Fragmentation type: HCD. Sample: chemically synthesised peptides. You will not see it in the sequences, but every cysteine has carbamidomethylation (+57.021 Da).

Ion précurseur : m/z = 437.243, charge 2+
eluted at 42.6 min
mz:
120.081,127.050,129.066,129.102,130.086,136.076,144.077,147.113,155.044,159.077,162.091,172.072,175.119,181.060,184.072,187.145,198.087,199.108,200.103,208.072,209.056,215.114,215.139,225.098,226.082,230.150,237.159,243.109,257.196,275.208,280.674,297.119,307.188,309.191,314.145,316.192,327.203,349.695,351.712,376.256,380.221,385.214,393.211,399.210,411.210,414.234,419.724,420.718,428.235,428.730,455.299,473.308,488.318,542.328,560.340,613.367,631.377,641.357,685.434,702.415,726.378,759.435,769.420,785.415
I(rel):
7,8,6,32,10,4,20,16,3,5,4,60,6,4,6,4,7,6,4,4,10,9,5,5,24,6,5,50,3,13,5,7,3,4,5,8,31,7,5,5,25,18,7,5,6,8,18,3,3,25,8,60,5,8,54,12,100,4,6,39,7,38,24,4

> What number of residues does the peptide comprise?
9 residues long.

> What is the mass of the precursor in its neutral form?
Computed: 872.471 Da. Method: (m/z − 1.00728) × 2.

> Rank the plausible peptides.
NGAASPTKK [99%]

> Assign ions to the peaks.
- 129.07: internal GA
- 129.10: y1-18
- 130.09: y1-17
- 144.08: a2
- 147.11: y1
- 155.04: b2-17
- 159.08: internal AS
- 172.07: b2
- 199.11: internal PT
- 200.10: internal GAA
- 215.11: a3
- 225.10: b3-18
- 226.08: b3-17
- 230.15: internal TK
- 237.16: y4^2+
- 243.11: b3
- 257.20: y2-18
- 275.21: y2
- 280.67: y5^2+
- 297.12: b4-17
- 307.19: y6-18^2+
- 309.19: internal PTK-18
- 314.15: b4
- 316.19: y6^2+
- 327.20: internal PTK
- 351.71: y7^2+
- 376.26: y3
- 380.22: y8^2+
- 414.23: internal SPTK
- 428.24: prec-18^2+
- 428.73: prec-17^2+
- 455.30: y4-18
- 473.31: y4
- 542.33: y5-18
- 560.34: y5
- 613.37: y6-18
- 631.38: y6
- 702.42: y7
- 759.44: y8